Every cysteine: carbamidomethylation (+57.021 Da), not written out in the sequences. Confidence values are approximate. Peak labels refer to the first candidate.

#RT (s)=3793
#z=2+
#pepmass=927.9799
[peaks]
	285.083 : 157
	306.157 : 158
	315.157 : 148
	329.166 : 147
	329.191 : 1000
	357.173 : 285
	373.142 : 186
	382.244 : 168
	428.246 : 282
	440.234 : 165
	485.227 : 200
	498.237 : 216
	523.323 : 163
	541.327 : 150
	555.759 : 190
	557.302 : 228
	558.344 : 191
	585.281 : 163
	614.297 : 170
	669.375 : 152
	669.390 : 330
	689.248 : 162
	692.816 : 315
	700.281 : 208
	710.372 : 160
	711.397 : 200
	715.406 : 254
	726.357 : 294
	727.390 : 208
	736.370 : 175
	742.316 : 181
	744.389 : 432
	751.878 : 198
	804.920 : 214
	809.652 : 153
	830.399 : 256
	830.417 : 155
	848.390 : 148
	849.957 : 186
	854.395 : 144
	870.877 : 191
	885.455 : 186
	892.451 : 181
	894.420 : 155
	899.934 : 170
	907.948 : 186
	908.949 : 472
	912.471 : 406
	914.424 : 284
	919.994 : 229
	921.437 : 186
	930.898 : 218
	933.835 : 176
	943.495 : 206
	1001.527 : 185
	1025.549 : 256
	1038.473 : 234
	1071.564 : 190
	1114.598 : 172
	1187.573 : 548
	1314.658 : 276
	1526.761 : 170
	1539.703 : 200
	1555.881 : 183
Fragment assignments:
329.191	y3 +PGR
715.406	y6 +LCL
830.417	y7 +D
943.495	y8 +I
1071.564	y10 +GA
1314.658	y12 +QD
892.451	y17++
428.246	b5
541.327	b6 +L
669.390	b7 +Q
912.471	b10 +DGA
1025.549	b11 +I
1526.761	b15
585.281	y5-NH3
523.323	b6-H2O
357.173	LQD internal
Likeliest peptide: ASGVLLQDGAIDLCLPGR
Confidence: fairly confident
Modifications: only the fixed ones
Elemental formula: C79H135N23O26S
Calculated mass: 1853.9669 Da
Precursor mass error: -11.7 ppm
Matched intensity: 31%
Backbone bonds with an ion: 9 of 17
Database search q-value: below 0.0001
Observed mass: 1853.945 Da

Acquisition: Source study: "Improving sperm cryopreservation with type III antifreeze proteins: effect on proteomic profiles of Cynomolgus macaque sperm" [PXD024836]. Conditions of this sample: organism: Macaca fascicularis; material: sperm. enzyme=trypsin. MS/MS acquired on timsTOF Pro.